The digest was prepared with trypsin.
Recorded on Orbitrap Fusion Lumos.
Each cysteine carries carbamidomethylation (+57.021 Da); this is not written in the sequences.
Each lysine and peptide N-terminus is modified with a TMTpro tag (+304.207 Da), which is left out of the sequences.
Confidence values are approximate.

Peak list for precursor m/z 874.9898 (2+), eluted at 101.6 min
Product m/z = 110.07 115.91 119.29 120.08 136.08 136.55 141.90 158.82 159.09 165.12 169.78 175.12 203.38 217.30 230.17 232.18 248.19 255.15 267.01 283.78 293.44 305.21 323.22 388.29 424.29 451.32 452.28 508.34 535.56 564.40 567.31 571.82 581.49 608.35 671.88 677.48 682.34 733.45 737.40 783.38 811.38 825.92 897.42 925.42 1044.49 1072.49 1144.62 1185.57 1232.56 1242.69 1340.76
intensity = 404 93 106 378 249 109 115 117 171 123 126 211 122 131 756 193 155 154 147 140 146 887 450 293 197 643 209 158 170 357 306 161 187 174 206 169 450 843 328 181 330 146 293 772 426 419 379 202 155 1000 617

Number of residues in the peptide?
Its length is 9 residues.

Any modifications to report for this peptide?
No modifications to list.

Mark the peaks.
451.32 -> y1, 564.40 -> y2, 677.48 -> y3, 452.28 -> b1, 567.31 -> b2, 682.34 -> b3, 811.38 -> b4, 925.42 -> b5, 1072.49 -> b6, 1185.57 -> b7, 424.29 -> a1, 783.38 -> a4, 897.42 -> a5, 1044.49 -> a6, 120.08 -> F immonium, 305.21 -> whole tag

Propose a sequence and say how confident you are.
FDDENFILK
Conf.: 99%

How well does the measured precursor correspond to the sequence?
The error is +0.5 ppm relative to the theoretical m/z of 874.9894.